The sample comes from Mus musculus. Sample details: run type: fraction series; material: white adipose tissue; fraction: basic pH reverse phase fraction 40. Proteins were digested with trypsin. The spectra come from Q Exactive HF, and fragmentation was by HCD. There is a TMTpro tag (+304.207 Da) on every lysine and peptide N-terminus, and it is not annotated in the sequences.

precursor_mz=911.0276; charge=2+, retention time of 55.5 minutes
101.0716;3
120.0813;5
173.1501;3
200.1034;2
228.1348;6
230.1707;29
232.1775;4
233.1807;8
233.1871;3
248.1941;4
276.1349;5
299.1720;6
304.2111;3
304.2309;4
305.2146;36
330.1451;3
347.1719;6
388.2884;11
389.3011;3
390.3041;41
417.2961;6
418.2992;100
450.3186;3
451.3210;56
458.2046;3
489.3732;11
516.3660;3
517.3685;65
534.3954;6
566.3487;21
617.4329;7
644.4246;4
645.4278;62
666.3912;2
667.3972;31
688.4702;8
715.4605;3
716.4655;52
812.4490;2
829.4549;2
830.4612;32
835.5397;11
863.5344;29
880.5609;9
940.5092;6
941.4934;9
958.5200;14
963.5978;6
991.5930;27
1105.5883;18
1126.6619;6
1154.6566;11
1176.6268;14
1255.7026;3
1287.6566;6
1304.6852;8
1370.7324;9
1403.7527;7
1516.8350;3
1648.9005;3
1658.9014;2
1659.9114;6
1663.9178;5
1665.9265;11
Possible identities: {"LVQAFQYTDK": "99%"}
PTMs: only the fixed ones | Elemental formula: C72[13C]14H135N15[15N]4O23 | Mass error: +4.2 ppm | Cleavages seen: 9 of 9 | Protein: Peroxiredoxin-4 (Prdx4, O08807) | Measured neutral mass: 1820.041 Da | Stretches of unproven order: none
Annotation:
101.0716;3 <imm Q>
120.0813;5 <imm F>
173.1501;3 <unassigned>
200.1034;2 <internal QA>
228.1348;6 <internal VQ>
230.1707;29 <unassigned>
232.1775;4 <unassigned>
233.1807;8 <unassigned>
233.1871;3 <unassigned>
248.1941;4 <unassigned>
276.1349;5 <internal FQ>
299.1720;6 <internal VQA>
304.2111;3 <unassigned>
304.2309;4 <unassigned>
305.2146;36 <intact tag>
330.1451;3 <unassigned>
347.1719;6 <internal QAF>
388.2884;11 <unassigned>
389.3011;3 <unassigned>
390.3041;41 <a1>
417.2961;6 <unassigned>
418.2992;100 <b1>
450.3186;3 <unassigned>
451.3210;56 <y1>
458.2046;3 <unassigned>
489.3732;11 <a2>
516.3660;3 <unassigned>
517.3685;65 <b2>
534.3954;6 <unassigned>
566.3487;21 <y2>
617.4329;7 <a3>
644.4246;4 <unassigned>
645.4278;62 <b3>
666.3912;2 <unassigned>
667.3972;31 <y3>
688.4702;8 <a4>
715.4605;3 <unassigned>
716.4655;52 <b4>
812.4490;2 <y4-H2O>
829.4549;2 <unassigned>
830.4612;32 <y4>
835.5397;11 <a5>
863.5344;29 <b5>
880.5609;9 <unassigned>
940.5092;6 <y5-H2O>
941.4934;9 <y5-NH3>
958.5200;14 <y5>
963.5978;6 <a6>
991.5930;27 <b6>
1105.5883;18 <y6>
1126.6619;6 <a7>
1154.6566;11 <b7>
1176.6268;14 <y7>
1255.7026;3 <b8>
1287.6566;6 <y8-NH3>
1304.6852;8 <y8>
1370.7324;9 <b9>
1403.7527;7 <y9>
1516.8350;3 <unassigned>
1648.9005;3 <unassigned>
1658.9014;2 <unassigned>
1659.9114;6 <unassigned>
1663.9178;5 <unassigned>
1665.9265;11 <unassigned>